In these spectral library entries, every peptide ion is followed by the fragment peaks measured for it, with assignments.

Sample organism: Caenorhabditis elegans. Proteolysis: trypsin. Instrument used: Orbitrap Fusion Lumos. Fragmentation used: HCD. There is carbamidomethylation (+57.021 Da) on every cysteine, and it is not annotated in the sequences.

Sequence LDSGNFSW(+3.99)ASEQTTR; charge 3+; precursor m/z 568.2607
120.081 ... 14 (imm. F); 129.102 ... 6
136.075 ... 5; 146.060 ... 10
147.113 ... 4; 171.150 ... 4
174.055 ... 13; 175.119 ... 11 (y1)
178.087 ... 4; 178.241 ... 4
183.113 ... 10; 189.087 ... 4 (int SE-CO)
191.082 ... 17; 199.087 ... 12
201.123 ... 17 (a2); 203.066 ... 4 (int DS)
217.081 ... 4 (int SE); 227.082 ... 15
229.119 ... 23 (b2); 234.124 ... 5
244.133 ... 4 (y4-H2O^2); 259.104 ... 11 (int SGN)
276.169 ... 6 (y2); 278.114 ... 9 (int SW(+3.99))
355.164 ... 4 (b4-H2O); 361.154 ... 4
374.130 ... 8 (int DSGN); 377.216 ... 16 (y3)
406.173 ... 10 (int SGNF); 442.197 ... 5
458.169 ... 4; 465.714 ... 4
470.190 ... 7 (b5-NH3); 476.182 ... 5
487.214 ... 6 (b5); 488.246 ... 9 (y4-NH3)
493.208 ... 5; 505.275 ... 39 (y4)
521.202 ... 7; 571.255 ... 5
589.267 ... 8; 616.293 ... 8
617.271 ... 8; 634.309 ... 41
676.304 ... 4; 703.332 ... 9 (y6-H2O)
704.316 ... 7 (y6-NH3); 705.309 ... 4
721.349 ... 100 (y6); 774.376 ... 9 (y7-H2O)
792.387 ... 67 (y7); 833.405 ... 4
836.405 ... 6; 859.556 ... 4
871.393 ... 23; 892.524 ... 4
894.375 ... 4; 938.486 ... 7
947.426 ... 4; 964.453 ... 13 (y8-H2O)
965.444 ... 11; 982.459 ... 20 (y8)
1051.480 ... 8 (y9-H2O); 1069.492 ... 19 (y9)
Estimated confidence: 90%